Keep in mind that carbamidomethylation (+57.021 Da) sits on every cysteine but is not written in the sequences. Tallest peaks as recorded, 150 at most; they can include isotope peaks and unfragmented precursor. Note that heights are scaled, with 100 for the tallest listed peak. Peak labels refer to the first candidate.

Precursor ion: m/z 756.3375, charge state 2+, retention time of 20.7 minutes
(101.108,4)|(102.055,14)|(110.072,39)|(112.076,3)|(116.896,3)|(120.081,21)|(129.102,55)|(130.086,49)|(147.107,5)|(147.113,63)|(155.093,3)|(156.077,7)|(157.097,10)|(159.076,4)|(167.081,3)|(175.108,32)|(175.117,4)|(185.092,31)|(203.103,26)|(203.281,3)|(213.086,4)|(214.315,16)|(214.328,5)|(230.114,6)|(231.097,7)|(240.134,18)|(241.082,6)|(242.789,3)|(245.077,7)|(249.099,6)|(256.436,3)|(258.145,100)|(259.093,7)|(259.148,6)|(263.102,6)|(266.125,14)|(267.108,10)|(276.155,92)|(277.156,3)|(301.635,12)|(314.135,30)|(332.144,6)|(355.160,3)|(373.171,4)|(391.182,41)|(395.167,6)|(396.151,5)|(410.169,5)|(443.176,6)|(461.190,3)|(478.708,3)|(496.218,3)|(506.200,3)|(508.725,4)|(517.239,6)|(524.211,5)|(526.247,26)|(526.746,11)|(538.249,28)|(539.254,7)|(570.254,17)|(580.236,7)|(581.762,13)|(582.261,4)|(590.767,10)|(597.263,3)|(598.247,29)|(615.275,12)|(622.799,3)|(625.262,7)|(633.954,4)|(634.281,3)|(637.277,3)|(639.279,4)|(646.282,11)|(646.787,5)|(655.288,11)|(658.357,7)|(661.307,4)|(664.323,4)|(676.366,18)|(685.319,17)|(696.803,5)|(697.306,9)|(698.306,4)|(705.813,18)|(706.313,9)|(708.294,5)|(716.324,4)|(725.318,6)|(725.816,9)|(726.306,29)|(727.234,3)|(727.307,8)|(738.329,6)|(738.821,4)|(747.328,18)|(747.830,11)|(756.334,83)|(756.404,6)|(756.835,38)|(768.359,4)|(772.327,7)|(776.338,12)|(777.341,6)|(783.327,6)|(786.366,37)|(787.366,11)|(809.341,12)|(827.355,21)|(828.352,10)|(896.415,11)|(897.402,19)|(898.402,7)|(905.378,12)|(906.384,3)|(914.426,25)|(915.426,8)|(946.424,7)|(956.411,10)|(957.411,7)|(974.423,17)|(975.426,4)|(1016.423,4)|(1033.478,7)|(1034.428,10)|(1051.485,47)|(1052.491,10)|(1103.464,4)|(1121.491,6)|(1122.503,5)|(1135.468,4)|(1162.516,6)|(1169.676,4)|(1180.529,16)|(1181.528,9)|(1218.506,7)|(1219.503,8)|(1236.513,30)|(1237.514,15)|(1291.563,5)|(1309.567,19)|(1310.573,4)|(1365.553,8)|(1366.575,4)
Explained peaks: 147.113: y1 | 276.155: y2 | 391.182: y3 | 538.249: y4 | 685.319: y5 | 786.366: y6 | 914.426: y7 | 1051.485: y8 | 526.247: y8^2+ | 1180.529: y9 | 590.767: y9^2+ | 1309.567: y10 | 655.288: y10^2+ | 705.813: y11^2+ | 203.103: b2 | 332.144: b3 | 461.190: b4 | 598.247: b5 | 726.306: b6 | 827.355: b7 | 974.423: b8 | 1121.491: b9 | 1236.513: b10 | 1365.553: b11 | 129.102: y1-H2O | 130.086: y1-NH3 | 258.145: y2-H2O | 373.171: y3-H2O | 768.359: y6-H2O | 896.415: y7-H2O | 897.402: y7-NH3 | 1033.478: y8-H2O | 517.239: y8-H2O^2+ | 1162.516: y9-H2O | 581.762: y9-H2O^2+ | 1291.563: y10-H2O | 646.282: y10-H2O^2+ | 696.803: y11-H2O^2+ | 185.092: b2-H2O | 314.135: b3-H2O | 443.176: b4-H2O | 580.236: b5-H2O | 708.294: b6-H2O | 809.341: b7-H2O | 956.411: b8-H2O | 478.708: b8-H2O^2+ | 1218.506: b10-H2O | 175.108: a2 | 570.254: a5 | 698.306: a6 | 946.424: a8 | 747.328: precursor-H2O^2+ | 756.334: precursor^2+ | 213.086: TE-H2O internal | 230.114: QT internal | 231.097: TE internal | 241.082: EE-H2O internal | 245.077: DE internal | 249.099: EH-H2O internal | 259.093: EE internal | 263.102: FD internal | 266.125: HQ internal | 267.108: EH internal | 395.167: EHQ internal | 396.151: EEH internal | 410.169: FFD internal | 496.218: EHQT internal | 524.211: EEHQ internal | 101.108: imm. K | 102.055: imm. E | 110.072: imm. H | 120.081: imm. F | 259.148: y2-H2O isotope | 277.156: y2 isotope | 526.746: y8^2+ isotope | 539.254: y4 isotope | 582.261: y9-H2O^2+ isotope | 646.787: y10-H2O^2+ isotope | 706.313: y11^2+ isotope | 727.307: b6 isotope | 747.830: precursor-H2O^2+ isotope | 756.835: precursor^2+ isotope | 787.366: y6 isotope | 828.352: b7 isotope | 898.402: y7-NH3 isotope | 915.426: y7 isotope | 957.411: b8-H2O isotope | 975.426: b8 isotope | 1052.491: y8 isotope | 1122.503: b9 isotope | 1181.528: y9 isotope | 1219.503: b10-H2O isotope | 1237.514: b10 isotope | 1310.573: y10 isotope
Top hit: TTEEHQTFFDEK (very strong)
Molecular formula: C66H94N16O25
Precursor mass error: +1.9 ppm
Explained intensity: 84%
Bond coverage: 11 of 11
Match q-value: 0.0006
Observed mass: 1510.660 Da
Peptide ends: one end was not made by the enzyme
Residues the ladder does not order: none

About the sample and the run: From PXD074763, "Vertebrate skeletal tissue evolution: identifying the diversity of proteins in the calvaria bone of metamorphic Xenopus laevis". Material from Xenopus laevis was analysed. The proteins had been digested by trypsin. Instrument: Q Exactive HF-X (fragmentation by HCD).